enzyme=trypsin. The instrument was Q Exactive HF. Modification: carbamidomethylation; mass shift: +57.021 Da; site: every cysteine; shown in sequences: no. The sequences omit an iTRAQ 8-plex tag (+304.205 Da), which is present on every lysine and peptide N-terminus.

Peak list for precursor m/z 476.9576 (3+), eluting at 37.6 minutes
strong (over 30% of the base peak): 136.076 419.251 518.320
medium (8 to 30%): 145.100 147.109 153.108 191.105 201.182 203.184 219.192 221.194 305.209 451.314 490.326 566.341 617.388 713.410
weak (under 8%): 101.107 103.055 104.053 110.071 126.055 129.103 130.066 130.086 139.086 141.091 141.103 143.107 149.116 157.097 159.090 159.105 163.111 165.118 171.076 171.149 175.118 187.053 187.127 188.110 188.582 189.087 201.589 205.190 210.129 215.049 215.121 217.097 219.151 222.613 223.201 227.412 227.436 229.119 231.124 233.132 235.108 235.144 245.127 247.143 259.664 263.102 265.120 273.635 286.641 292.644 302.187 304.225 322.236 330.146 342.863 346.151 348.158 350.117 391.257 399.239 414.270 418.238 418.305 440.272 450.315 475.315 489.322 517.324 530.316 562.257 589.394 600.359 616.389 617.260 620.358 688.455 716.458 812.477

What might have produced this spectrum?
- NVVVFDK: high

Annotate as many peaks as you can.
b1 419.251 | b2 518.320 | a2 490.326 | b3 617.388 | y1 451.314 | y2 566.341 | y3 713.410 | intact tag 305.209 | a3 589.394 | b4 716.458 | a1 391.257 | y4 812.477 | int FD 263.102 | int FD-CO 235.108 | int VF 247.143 | b3-NH3 600.359